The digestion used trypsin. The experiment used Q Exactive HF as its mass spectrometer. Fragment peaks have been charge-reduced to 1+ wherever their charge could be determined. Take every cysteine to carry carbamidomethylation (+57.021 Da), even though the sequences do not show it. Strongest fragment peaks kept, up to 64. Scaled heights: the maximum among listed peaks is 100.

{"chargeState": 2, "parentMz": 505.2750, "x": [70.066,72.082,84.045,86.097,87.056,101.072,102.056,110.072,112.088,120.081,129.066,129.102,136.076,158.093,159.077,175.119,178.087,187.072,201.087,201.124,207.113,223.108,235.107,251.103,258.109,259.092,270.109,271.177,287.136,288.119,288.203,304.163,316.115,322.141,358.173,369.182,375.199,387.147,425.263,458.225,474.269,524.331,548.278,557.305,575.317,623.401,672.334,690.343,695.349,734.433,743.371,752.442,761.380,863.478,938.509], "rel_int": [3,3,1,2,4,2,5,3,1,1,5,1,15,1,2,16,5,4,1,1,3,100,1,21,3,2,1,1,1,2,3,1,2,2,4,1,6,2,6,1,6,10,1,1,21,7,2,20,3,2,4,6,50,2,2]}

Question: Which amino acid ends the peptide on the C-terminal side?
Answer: That is arginine (R).

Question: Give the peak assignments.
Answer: 175.119 y1, 288.203 y2, 425.263 y3, 524.331 y4, 623.401 y5, 752.442 y6, 938.509 y8, 129.066 b2, 258.109 b3, 158.093 y1-NH3, 271.177 y2-NH3, 734.433 y6-H2O, 863.478 y7-H2O, 101.072 a2, 72.082 imm. V, 84.045 imm. E-H2O, 86.097 imm. L/I, 102.056 imm. E, 110.072 imm. H, 112.088 imm. R-NH3

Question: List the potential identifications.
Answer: AGEEVVHLR 0.99

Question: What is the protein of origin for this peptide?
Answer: Ornithine carbamoyltransferase (argF, A0ABY3YWB8), residues 37 to 45.

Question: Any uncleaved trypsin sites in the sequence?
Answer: No.